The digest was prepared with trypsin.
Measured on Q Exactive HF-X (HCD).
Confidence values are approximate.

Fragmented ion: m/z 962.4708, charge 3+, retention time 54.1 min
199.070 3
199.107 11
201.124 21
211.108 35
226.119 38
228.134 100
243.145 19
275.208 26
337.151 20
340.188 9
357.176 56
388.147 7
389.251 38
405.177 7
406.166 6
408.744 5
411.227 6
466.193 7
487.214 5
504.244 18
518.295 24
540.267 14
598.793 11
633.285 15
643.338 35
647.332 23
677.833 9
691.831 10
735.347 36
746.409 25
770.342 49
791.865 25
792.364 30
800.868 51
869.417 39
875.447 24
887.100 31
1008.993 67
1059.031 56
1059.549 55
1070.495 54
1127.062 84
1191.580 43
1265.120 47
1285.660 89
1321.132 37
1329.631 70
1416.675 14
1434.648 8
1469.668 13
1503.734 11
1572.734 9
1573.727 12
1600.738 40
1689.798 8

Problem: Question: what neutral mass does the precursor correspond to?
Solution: That works out to 2884.391 Da: (m/z − 1.00728) × 3.

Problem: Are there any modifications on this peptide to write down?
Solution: No modification to report.

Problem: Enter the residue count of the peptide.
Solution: 24 residues.

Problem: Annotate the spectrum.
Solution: 228.13 is b2, 1285.66 is y11, 1127.06 is y19^2, 1329.63 is y22^2, 1008.99 is y17^2, 357.18 is b3, 1059.55 is y9, 1070.50 is b18^2, 800.87 is b13^2, 770.34 is b6, 1265.12 is y21^2, 1191.58 is y20^2, 1600.74 is b13, 869.42 is b7, 389.25 is y3, 1321.13 is y22-NH3^2, 735.35 is b12^2, 211.11 is b2-NH3, 643.34 is y11^2, 792.36 is b13-NH3^2, 275.21 is y2, 746.41 is y6, 791.87 is b13-H2O^2, 518.30 is y4, 875.45 is y7, 647.33 is y5, 243.15 is internal-NK, 504.24 is b4, 633.29 is b5, 540.27 is internal-PELAE, 1469.67 is b12, 1573.73 is a13 isotope, 598.79 is b10^2, 1503.73 is y13, 691.83 is b11^2, 1572.73 is a13, 340.19 is internal-PEL, 1689.80 is y14, 405.18 is internal-QEF, 411.23 is internal-PELA, 487.21 is b4-NH3

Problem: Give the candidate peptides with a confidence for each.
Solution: VQEFEHVNGRWSMPELAEVEENKK (near certain)

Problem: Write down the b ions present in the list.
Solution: b2, b3, b4, b5, b6, b7, b10, b11, b12, b13 and b18.